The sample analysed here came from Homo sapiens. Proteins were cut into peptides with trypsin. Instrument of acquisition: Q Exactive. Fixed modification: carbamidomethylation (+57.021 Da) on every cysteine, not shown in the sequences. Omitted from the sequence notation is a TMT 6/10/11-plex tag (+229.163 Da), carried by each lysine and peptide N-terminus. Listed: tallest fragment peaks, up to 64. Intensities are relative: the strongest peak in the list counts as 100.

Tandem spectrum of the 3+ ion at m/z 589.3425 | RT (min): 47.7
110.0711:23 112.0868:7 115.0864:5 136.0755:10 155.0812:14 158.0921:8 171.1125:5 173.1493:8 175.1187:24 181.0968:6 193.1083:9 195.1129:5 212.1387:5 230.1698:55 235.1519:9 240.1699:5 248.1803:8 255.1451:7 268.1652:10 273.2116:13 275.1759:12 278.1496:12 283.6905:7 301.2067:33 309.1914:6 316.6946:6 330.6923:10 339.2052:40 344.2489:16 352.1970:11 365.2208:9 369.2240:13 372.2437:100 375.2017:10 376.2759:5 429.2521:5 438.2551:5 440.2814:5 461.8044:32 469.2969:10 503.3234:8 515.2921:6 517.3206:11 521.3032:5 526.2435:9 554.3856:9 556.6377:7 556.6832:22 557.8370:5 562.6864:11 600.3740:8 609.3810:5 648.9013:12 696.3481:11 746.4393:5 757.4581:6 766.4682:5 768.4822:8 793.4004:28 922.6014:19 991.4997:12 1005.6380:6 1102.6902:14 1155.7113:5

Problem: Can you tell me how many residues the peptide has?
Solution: The peptide has 12 residues.

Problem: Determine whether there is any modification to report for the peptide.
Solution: Yes, the peptide has phosphorylation on T6.

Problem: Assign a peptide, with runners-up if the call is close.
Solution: AAPPPT(ph)PVKPPR
Reliability: 99%

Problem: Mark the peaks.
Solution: imm R-NH3 at 112.09; y1-NH3 at 158.09; y1 at 175.12; PP internal at 195.11; cleaved tag at 230.17; y2-NH3 at 255.15; a1 at 273.21; b1 at 301.21; a2 at 344.25; y3-NH3 at 352.20; y3 at 369.22; b2 at 372.24; y6++ at 461.80; b3 at 469.30; y7-H3PO4++ at 503.32; PVK internal at 554.39; prec-H3PO4+++ at 556.68; y9-H3PO4++ at 600.37; y10-H3PO4++ at 648.90; b6-H3PO4 at 746.44; y6 at 922.60; y7-H3PO4 at 1005.64; y8-H3PO4 at 1102.69

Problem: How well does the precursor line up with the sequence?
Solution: Calc. m/z 589.3425, error 0.0 ppm.